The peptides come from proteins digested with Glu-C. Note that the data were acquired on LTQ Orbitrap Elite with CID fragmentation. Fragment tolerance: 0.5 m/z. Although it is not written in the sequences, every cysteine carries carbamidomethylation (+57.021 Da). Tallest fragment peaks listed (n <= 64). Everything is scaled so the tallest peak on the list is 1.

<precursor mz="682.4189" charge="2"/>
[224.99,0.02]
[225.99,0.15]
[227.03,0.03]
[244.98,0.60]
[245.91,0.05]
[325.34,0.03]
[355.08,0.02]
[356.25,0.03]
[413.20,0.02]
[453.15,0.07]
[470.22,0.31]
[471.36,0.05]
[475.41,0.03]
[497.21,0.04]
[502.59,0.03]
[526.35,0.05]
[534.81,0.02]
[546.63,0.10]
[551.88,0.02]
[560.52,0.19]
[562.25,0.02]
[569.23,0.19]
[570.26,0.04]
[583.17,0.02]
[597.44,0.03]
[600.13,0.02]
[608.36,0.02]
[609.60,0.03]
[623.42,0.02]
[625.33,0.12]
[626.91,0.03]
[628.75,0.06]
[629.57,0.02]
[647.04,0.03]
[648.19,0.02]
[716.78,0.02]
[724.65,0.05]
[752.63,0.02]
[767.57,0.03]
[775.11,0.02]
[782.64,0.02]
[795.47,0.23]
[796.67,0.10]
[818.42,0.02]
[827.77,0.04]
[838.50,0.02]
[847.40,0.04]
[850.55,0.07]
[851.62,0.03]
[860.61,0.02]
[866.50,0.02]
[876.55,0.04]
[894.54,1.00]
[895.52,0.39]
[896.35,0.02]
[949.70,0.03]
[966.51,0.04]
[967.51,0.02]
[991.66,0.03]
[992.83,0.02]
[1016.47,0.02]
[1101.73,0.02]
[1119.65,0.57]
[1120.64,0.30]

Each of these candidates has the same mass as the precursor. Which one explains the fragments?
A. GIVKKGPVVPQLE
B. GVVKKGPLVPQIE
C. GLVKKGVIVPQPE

C, sequence GLVKKGVIVPQPE. Count the b and y ions that match: 6 for A, 3 for B and 13 for C.

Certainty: 99%
Peaks accounted for:
  244.98 y2
  355.08 y3-H2O
  453.15 y4-NH3
  470.22 y4
  471.36 y4+i
  526.35 b5
  560.52 b11^2
  569.23 y5
  570.26 y5+i
  597.44 y11^2
  795.47 b8
  838.50 y8
  876.55 b9-H2O
  894.54 b9
  895.52 b9+i
  966.51 y9
  967.51 y9+i
  991.66 b10
  992.83 b10+i
  1101.73 b11-H2O
  1119.65 b11
  1120.64 b11+i